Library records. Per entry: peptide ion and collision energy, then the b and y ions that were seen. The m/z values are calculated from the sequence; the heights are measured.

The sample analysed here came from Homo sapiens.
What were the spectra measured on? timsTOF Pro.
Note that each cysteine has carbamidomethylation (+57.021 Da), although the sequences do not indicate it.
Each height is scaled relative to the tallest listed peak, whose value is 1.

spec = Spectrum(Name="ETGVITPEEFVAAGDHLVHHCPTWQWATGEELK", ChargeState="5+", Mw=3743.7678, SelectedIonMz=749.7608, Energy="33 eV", productMz=[288.119, 338.679, 387.187, 389.239, 467.237, 500.271, 518.282, 531.267, 575.304, 601.319, 676.351, 698.372, 747.388, 803.372, 871.901, 933.468, 956.457, 1046.507, 1061.526, 1103.526, 1115.036, 1236.579], height=[1.00, 0.53, 0.51, 0.39, 0.53, 0.54, 0.33, 0.56, 0.72, 0.06, 0.71, 0.36, 0.80, 0.16, 0.13, 0.53, 0.27, 0.51, 0.27, 0.44, 0.53, 0.44], label=["b3", "y6²⁺", "b4", "y3", "y8²⁺", "b5", "y4", "y9²⁺", "y5", "b6", "y6", "b7", "y7", "y13²⁺", "y14²⁺", "y8", "b9", "y17²⁺", "y9", "b10", "y18²⁺", "y21²⁺"])

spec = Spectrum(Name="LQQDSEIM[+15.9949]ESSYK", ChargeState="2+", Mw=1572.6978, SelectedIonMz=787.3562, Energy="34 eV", productMz=[242.150, 370.208, 397.208, 484.240, 485.235, 572.267, 613.283, 701.310, 760.318, 814.394, 873.402, 961.430, 1089.477, 1090.472, 1204.504, 1332.562], height=[0.74, 0.64, 0.79, 0.52, 1.00, 0.37, 0.37, 0.38, 0.82, 0.83, 0.48, 0.39, 0.32, 0.53, 0.62, 0.52], label=["b2", "b3", "y3", "y4", "b4", "b5", "y5", "b6", "y6", "b7", "y7", "b8", "y9", "b9", "y10", "y11"])

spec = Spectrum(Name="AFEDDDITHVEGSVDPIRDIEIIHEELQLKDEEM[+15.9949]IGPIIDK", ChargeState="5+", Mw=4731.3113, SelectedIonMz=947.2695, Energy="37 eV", productMz=[348.155, 580.797, 642.382, 755.466, 1008.514, 1056.479, 1275.614], height=[0.61, 0.49, 0.61, 0.49, 1.00, 0.83, 0.32], label=["b3", "y10²⁺", "y6", "y7", "y17²⁺", "b19²⁺", "y11"])